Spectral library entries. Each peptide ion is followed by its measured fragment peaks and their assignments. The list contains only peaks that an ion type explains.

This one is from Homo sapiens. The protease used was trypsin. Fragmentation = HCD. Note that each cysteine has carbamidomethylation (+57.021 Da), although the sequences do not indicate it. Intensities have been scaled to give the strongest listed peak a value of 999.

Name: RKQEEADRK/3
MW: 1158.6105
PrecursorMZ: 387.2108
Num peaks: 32
84.045 909 imm E-H2O
84.081 809 imm K-NH3
101.071 382 imm Q
101.108 59 imm K
102.055 538 imm E
112.087 288 imm R-NH3
129.103 571 y1-H2O
129.113 49 a1
130.086 183 y1-NH3
147.113 271 y1
152.111 67 y2^2+
268.177 162 b2-NH3
285.203 493 b2
286.189 79 y2-NH3
303.214 433 y2
396.237 399 b3-NH3
413.264 275 b3
418.241 336 y3
471.269 95 y4-H2O
472.213 70 int(EADR)
489.279 999 y4
507.266 65 b8^2+
514.308 83 a4
524.294 161 b4-H2O
525.282 106 b4-NH3
542.306 151 b4
600.314 165 y5-H2O
601.297 74 y5-NH3
618.321 482 y5
729.352 65 y6-H2O
747.363 200 y6
857.405 81 b7
Match probability: 0.99